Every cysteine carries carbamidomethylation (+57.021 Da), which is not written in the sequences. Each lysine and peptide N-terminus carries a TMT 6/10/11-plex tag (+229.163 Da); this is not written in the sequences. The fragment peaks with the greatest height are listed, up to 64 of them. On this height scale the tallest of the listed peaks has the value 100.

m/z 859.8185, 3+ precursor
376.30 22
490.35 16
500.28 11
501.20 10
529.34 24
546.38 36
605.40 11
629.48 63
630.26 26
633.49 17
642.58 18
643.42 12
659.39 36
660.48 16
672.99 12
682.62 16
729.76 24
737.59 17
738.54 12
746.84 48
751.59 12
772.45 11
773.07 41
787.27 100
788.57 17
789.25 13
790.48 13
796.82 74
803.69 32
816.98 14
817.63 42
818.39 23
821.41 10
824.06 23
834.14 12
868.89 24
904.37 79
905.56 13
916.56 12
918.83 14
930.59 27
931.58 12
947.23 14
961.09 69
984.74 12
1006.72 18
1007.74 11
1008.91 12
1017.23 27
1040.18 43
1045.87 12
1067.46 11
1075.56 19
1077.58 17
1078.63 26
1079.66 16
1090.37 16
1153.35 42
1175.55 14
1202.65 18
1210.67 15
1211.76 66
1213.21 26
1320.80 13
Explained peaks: 629.48: y(9)^2+, 817.63: b(6), 930.59: b(7), 1075.56: y(18)^2+, 1202.65: b(19)^2+, 1077.58: b(8), 633.49: b(4), 1320.80: b(11), 931.58: b(7) 13C, 916.56: y(15)^2+, 500.28: y(4)
Sequences that fit: {"AQGFLALFAGDTGEIKPEVR": "strong"}
Modified residues: only the fixed ones
Elemental formula: C112[13C]8H191N27[15N]2O33
Calculated monoisotopic mass: 2576.4368 Da
Precursor error: -1.2 ppm
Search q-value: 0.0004
From protein: RuvB-like helicase (PCAL00307_LOCUS14350, A0A7S4E9J7)

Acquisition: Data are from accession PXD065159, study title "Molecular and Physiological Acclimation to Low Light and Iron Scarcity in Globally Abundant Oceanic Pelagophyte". The specimen is from Pelagomonas calceolata. Sample conditions: strain: CCMP1756; material: cells; medium: Aquil synthetic seawater; mixed conditions: iron replete, deplete and resupply at high and low light, day and night, plus pooled reference; fraction: 9. The digesting enzyme was trypsin. Run on LTQ Orbitrap Velos, fragmented with CID. Low-resolution MS/MS; allow 0.5 m/z on fragment masses.